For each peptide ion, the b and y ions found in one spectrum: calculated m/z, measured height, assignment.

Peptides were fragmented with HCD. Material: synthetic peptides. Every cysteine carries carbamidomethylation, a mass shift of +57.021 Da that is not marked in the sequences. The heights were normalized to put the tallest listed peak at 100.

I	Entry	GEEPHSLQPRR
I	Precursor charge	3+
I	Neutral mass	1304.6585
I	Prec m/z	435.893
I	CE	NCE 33
|Peak m/z|RA|assignment|
|-----|-----|-----|
|175.119|12|y1|
|187.071|29|b2|
|278.669|1|y4(2+)|
|316.114|1|b3|
|335.211|4|y5(2+)|
|378.727|35|y6(2+)|
|428.273|4|y3|
|447.257|36|y7(2+)|
|495.783|100|y8(2+)|
|556.331|2|y4|
|560.305|13|y9(2+)|
|669.415|2|y5|
|756.448|7|y6|
|893.506|1|y7|

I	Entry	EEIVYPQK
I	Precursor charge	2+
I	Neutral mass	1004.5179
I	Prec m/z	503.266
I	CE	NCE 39
|Peak m/z|RA|assignment|
|-----|-----|-----|
|147.113|5|y1|
|259.092|20|b2|
|275.171|10|y2|
|372.177|4|b3|
|372.224|100|y3|
|535.287|33|y4|
|634.356|7|y5|
|747.440|4|y6|

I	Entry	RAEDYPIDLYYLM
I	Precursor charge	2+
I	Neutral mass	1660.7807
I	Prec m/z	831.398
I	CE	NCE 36
|Peak m/z|RA|assignment|
|-----|-----|-----|
|150.058|8|y1|
|263.142|13|y2|
|357.188|4|b3|
|366.669|12|b6(2+)|
|423.211|2|b7(2+)|
|472.215|43|b4|
|480.725|6|b8(2+)|
|537.267|1|b9(2+)|
|635.278|42|b5|
|732.331|1|b6|
|845.415|6|b7|
|960.442|100|b8|
|1073.526|40|b9|
|1236.589|22|b10|
|1399.653|4|b11|

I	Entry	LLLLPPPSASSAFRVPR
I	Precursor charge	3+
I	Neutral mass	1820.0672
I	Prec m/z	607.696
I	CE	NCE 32
|Peak m/z|RA|assignment|
|-----|-----|-----|
|175.119|1|y1|
|227.175|32|b2|
|272.172|1|y2|
|340.259|20|b3|
|371.240|1|y3|
|453.344|2|b4|
|539.294|1|y10(2+)|
|587.820|11|y11(2+)|
|636.346|20|y12(2+)|
|684.873|100|y13(2+)|
|741.415|11|y14(2+)|
|797.957|10|y15(2+)|
|854.499|1|y16(2+)|
|1174.633|2|y11|
|1271.686|1|y12|

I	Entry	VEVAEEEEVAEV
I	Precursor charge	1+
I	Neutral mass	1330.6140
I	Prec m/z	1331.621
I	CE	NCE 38
|Peak m/z|RA|assignment|
|-----|-----|-----|
|229.118|100|b2|
|328.187|39|b3|
|399.224|16|b4|
|528.266|11|b5|
|657.309|8|b6|
|786.352|5|b7|